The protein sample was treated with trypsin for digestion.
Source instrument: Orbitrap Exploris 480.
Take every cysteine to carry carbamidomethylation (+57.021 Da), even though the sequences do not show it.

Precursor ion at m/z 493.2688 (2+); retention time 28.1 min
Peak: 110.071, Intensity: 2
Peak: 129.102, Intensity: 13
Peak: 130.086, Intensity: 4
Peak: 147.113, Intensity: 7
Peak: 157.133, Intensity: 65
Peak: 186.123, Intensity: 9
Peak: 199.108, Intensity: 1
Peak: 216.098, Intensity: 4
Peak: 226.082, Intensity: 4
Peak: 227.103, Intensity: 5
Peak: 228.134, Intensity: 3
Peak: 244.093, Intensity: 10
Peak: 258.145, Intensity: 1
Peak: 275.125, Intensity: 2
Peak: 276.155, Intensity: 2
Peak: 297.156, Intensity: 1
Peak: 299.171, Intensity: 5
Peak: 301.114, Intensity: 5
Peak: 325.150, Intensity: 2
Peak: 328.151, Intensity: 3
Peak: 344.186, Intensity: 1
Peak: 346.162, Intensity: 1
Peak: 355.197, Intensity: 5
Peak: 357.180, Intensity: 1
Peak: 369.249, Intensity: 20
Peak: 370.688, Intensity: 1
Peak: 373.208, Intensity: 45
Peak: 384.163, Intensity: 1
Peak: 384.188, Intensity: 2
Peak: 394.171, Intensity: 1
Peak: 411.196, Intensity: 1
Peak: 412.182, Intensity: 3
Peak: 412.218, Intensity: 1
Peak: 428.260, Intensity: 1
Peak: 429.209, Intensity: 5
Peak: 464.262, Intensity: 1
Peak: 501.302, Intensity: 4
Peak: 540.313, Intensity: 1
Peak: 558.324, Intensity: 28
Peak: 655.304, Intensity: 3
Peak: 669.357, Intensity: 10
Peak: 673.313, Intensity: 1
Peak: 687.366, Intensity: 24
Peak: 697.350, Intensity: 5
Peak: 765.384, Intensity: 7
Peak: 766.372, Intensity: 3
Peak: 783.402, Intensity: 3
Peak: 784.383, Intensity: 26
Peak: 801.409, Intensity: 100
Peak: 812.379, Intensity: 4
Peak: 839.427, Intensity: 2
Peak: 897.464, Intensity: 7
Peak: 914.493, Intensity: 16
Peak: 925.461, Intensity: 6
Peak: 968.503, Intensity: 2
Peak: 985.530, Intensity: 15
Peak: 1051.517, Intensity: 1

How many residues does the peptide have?
The peptide is 9 residues long.

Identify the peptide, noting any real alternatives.
ALNEGKPEK
Match confidence: 99%
Other candidates: none close

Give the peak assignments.
129.102 y1-H2O | 130.086 y1-NH3 | 147.113 y1 | 157.133 a2 | 186.123 GK internal | 199.108 PE-CO internal | 216.098 NE-CO internal | 226.082 NE-H2O internal | 227.103 PE internal | 228.134 LN internal | 244.093 NE internal | 258.145 y2-H2O | 276.155 y2 | 299.171 b3 | 301.114 NEG internal | 344.186 y6++ | 355.197 y3-H2O | 373.208 y3 | 412.218 EGKP internal | 429.209 NEGK internal | 501.302 y4 | 540.313 y5-H2O | 558.324 y5 | 669.357 y6-H2O | 687.366 y6 | 783.402 y7-H2O | 784.383 y7-NH3 | 801.409 y7 | 839.427 b8 | 897.464 y8-NH3 | 914.493 y8 | 985.530 p